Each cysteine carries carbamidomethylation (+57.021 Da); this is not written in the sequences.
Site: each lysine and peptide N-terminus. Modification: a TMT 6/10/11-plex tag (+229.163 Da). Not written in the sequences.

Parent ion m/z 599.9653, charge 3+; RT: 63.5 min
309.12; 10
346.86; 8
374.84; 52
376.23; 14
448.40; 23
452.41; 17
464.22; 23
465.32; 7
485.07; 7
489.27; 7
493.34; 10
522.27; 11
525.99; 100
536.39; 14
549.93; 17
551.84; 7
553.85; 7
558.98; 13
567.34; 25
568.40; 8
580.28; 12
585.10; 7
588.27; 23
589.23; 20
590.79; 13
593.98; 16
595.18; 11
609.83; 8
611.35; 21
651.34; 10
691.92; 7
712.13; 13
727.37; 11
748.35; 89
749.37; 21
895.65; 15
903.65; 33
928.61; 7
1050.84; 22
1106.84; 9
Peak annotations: b4++ (346.86), y6++ (374.84), y7++ (448.40), b6++ (452.41), b2 (464.22), b2 M+1 (465.32), y4 (522.27), b7++ (525.99), y9++ (553.85), a3 (567.34), y5 (651.34), y6 (748.35), y6 M+1 (749.37), y7 (895.65), b6 (903.65)
Ranked matches:
* SFMPPNFPEFAER (0.99)
PTMs: only the fixed ones | Formula: C81[13C]4H121N18[15N]O22S | Error: -1.0 ppm | Backbone bonds with an ion: 6 of 12 | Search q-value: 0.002 | From protein: Microtubule-actin cross-linking factor 1, isoforms 6/7 (MACF1, O94854) | Location: 135-147 | Species: Homo sapiens | Observed mass: 1796.874 Da

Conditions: Biological source: Homo sapiens. The protease here was trypsin. The fragments were produced by CID. Low-resolution MS/MS; allow 0.5 m/z on fragment masses.